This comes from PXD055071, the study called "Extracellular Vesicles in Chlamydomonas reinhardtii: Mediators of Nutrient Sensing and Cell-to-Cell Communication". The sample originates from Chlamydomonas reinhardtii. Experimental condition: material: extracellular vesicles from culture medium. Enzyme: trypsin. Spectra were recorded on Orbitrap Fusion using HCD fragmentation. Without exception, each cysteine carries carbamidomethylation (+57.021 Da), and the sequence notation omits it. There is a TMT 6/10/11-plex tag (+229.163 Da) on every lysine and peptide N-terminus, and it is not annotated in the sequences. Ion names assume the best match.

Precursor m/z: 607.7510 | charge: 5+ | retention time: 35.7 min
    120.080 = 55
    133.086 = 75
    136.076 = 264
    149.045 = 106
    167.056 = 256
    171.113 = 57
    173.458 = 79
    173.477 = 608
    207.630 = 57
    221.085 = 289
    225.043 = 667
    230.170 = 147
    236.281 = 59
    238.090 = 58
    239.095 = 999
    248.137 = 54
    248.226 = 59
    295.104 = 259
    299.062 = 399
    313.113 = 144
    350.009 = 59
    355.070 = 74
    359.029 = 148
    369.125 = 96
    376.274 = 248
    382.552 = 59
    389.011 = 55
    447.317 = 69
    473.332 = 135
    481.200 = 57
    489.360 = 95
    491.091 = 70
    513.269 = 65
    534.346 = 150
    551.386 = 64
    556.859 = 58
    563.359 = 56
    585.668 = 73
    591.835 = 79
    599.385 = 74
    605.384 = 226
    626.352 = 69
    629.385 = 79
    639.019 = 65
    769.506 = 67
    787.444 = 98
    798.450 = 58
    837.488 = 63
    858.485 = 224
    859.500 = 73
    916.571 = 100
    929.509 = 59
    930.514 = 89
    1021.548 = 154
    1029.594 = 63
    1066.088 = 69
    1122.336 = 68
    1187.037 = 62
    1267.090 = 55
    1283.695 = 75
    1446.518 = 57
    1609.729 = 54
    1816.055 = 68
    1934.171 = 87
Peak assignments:
376.274 → y1 +K
447.317 → y2 +A
534.346 → y3 +S
605.384 → y4 +A
916.571 → y7 +PTI
629.385 → b5
787.444 → b7 +SA
858.485 → b8 +A
1021.548 → b9 +Y
1283.695 → b11 +YV
473.332 → a3
513.269 → int. PSSAAV
136.076 → imm. Y
230.170 → tag ion
Suggested sequence: LGTGASAAYYVPLPSSAAVIPTIASAK, 90%
Mods: only the fixed ones; Error: +1.0 ppm; Intensity explained: 24%; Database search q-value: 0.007; Measured neutral mass: 3033.719 Da